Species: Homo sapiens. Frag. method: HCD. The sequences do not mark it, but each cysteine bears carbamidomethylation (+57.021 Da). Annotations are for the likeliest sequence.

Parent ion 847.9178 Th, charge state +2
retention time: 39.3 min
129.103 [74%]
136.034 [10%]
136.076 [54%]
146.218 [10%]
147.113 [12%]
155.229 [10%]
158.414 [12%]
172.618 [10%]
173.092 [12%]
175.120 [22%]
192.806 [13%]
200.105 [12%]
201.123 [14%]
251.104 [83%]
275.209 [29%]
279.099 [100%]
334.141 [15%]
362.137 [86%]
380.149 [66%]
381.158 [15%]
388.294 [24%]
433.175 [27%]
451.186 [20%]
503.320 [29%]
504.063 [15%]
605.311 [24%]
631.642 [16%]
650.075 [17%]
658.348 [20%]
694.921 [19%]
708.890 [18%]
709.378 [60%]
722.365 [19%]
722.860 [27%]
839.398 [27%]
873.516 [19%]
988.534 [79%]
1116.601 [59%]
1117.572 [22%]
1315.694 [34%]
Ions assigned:
147.11  y1+ +K
275.21  y2+ +K
388.29  y3+ +I
503.32  y4+ +D
873.52  y7+ +QEL
988.53  y8+ +D
1116.60  y9+ +Q
1315.69  y11+ +AQ
658.35  y11++
279.10  b2+ +DY
380.15  b3+ +T
451.19  b4+ +A
129.10  y1-H2O+
362.14  b3-H2O+
433.18  b4-H2O+
251.10  a2+
839.40  parent-NH3++
173.09  int. TA
200.11  int. AQ
136.08  Y immonium
Sequence: DYTAQQDQELDIKK 0.99
Theoretical neutral mass: 1693.8159 Da; Error: +3.0 ppm; Organism: Homo sapiens; Neutral mass: 1693.821 Da; Residues whose order the peaks leave open: D1-Y2, Q8-L10